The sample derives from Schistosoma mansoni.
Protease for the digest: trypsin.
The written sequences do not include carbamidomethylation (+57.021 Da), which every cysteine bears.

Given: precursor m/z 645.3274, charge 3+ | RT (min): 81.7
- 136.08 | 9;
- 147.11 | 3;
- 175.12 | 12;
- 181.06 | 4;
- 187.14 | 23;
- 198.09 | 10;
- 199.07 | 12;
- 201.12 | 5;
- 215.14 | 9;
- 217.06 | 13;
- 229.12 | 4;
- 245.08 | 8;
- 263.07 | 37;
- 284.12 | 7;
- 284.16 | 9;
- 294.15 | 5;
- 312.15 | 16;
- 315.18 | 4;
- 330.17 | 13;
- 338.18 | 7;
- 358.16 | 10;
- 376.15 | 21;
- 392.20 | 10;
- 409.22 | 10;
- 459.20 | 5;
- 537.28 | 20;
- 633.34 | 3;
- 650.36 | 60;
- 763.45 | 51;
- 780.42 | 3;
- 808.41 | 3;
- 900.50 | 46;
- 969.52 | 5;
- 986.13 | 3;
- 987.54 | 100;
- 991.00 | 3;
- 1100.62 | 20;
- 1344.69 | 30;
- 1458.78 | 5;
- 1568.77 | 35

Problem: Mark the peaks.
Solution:
  175.12 y(1)
  187.14 int LT-CO
  199.07 b(2)-CH4SO
  201.12 int IS
  215.14 int LT
  229.12 int DL
  245.08 int DE
  263.07 b(2)
  312.15 b(3)-CH4SO
  330.17 int DLT
  338.18 int ISH
  358.16 int IDE
  376.15 b(3)
  392.20 y(3)-NH3
  409.22 y(3)
  537.28 y(4)
  633.34 y(5)-NH3
  650.36 y(5)
  763.45 y(6)
  900.50 y(7)
  969.52 y(8)-H2O
  987.54 y(8)
  1100.62 y(9)
  1344.69 y(11)

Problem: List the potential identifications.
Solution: M(+15.99)DLTIDEISHLLQSFR
Confidence: very strong, 99%
Could also be: none

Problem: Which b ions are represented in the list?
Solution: b2 and b3.

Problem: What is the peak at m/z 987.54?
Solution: m/z 987.54: y(8), the last 8 residues (SHLLQSFR), charge 1+.

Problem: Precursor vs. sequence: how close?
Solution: Calc. m/z 645.3278, error -0.6 ppm.